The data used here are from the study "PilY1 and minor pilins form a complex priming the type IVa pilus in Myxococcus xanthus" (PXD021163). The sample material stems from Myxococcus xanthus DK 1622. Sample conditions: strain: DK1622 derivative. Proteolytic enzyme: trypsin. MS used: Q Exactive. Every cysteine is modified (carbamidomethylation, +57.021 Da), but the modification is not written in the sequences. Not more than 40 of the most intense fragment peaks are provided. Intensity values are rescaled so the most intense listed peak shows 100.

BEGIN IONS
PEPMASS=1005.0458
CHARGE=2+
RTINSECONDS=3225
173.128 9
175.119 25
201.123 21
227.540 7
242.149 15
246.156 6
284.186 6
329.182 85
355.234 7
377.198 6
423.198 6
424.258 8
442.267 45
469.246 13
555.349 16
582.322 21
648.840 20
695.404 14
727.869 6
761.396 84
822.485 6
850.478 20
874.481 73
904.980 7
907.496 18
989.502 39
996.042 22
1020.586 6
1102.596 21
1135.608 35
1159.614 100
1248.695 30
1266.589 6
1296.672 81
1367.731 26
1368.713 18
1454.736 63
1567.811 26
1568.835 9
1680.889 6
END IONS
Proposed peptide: SLQLLSAHGIDIPSTVMAR (confidence 99%)
Mods: none; Intensity explained: 89%; Cleavages seen: 13 of 18; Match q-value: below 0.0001; Protein's organism: Myxococcus xanthus; Residues whose order the peaks leave open: S1-L2, S6-A7, P13-V16
Peak labels:
a2: 173.128
y1: 175.119
b2: 201.123
int. LQ: 242.149
y2: 246.156
b3: 329.182
int. LQL: 355.234
y3: 377.198
int. HGID: 423.198
b4-H2O: 424.258
b4: 442.267
b5: 555.349
y12++: 648.840
b7-H2O: 695.404
y14++: 727.869
y7: 761.396
a8: 822.485
b8: 850.478
y8: 874.481
y17++: 904.980
b9: 907.496
y9: 989.502
precursor-H2O++: 996.042
b10: 1020.586
y10: 1102.596
b11: 1135.608
y11: 1159.614
b12: 1248.695
y12: 1296.672
y14: 1454.736
y15: 1567.811